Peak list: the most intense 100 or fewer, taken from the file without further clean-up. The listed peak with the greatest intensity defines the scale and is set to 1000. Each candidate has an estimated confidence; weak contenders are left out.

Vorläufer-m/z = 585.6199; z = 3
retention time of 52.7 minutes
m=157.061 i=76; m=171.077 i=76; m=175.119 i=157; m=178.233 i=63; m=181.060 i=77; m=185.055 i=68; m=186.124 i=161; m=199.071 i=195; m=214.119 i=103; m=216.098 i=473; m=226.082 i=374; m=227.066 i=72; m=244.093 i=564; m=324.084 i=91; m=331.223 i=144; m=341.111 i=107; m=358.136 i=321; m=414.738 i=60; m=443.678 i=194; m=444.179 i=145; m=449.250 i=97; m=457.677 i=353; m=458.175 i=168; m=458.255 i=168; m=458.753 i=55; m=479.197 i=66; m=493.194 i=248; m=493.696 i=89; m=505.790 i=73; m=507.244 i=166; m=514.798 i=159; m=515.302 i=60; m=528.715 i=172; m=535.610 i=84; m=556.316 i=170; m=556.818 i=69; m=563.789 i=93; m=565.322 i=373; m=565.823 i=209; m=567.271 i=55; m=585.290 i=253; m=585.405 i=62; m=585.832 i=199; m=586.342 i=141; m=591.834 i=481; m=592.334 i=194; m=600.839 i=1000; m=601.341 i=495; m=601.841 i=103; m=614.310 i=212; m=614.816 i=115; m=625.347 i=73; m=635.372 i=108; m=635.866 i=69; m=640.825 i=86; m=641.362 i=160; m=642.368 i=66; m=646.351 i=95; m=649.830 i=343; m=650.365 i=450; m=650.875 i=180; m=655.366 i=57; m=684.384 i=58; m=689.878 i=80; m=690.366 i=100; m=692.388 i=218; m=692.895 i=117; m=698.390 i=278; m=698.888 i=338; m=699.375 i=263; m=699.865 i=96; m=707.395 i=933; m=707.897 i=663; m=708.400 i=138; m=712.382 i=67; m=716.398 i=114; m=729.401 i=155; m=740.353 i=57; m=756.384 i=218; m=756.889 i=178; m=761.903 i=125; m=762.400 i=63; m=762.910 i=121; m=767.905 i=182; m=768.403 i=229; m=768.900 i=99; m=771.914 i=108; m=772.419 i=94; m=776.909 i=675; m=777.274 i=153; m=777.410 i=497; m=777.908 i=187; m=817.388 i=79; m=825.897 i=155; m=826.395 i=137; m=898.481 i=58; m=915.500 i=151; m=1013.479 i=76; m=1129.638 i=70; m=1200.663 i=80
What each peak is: 175.119 [y1] | 331.223 [y2] | 740.353 [y5] | 1013.479 [y8] | 507.244 [y8^2] | 563.789 [y9^2] | 614.310 [y10^2] | 649.830 [y11^2] | 756.384 [y13^2] | 244.093 [b2] | 358.136 [b3] | 556.316 [y4-NH3] | 729.401 [y6-H3PO4] | 414.738 [y7-H3PO4^2] | 915.500 [y8-H3PO4] | 458.255 [y8-H3PO4^2] | 514.798 [y9-H3PO4^2] | 1129.638 [y10-H3PO4] | 565.322 [y10-H3PO4^2] | 1200.663 [y11-H3PO4] | 600.839 [y11-H3PO4^2] | 640.825 [y11-H2O^2] | 650.365 [y12-H3PO4^2] | 690.366 [y12-H2O^2] | 707.395 [y13-H3PO4^2] | 771.914 [y14-H3PO4^2] | 226.082 [b2-H2O] | 227.066 [b2-NH3] | 341.111 [b3-NH3] | 216.098 [a2] | 186.124 [internal NV-CO] | 214.119 [internal NV] | 458.753 [y8-H3PO4^2 iso1] | 515.302 [y9-H3PO4^2 iso1] | 565.823 [y10-H3PO4^2 iso1] | 601.341 [y11-H3PO4^2 iso1] | 601.841 [y11-H3PO4^2 iso2] | 614.816 [y10^2 iso1] | 707.897 [y13-H3PO4^2 iso1] | 708.400 [y13-H3PO4^2 iso2] | 756.889 [y13^2 iso1] | 772.419 [y14-H3PO4^2 iso1]
ID: NENVATLSVSS[+79.9663]LERR (likely, 75%); NENVATLSVS[+79.9663]SLERR (long shot, 25%)
Source protein: Adhesion G protein-coupled receptor B1 (Adgrb1, Q3UHD1) | Protein positions: 1457-1471 | Species: Mus musculus

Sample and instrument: Material from Mus musculus was analysed. Recorded for this sample: strain: C57; material: sensorimotor cortex homogenate; treatment: monomeric alpha-synuclein (control); time: 3 months post-injection; extract: phosphopeptide enrichment (PolyMAC). The protein sample was treated with trypsin for digestion. MS instrument: Orbitrap Fusion Lumos | fragmentation: HCD.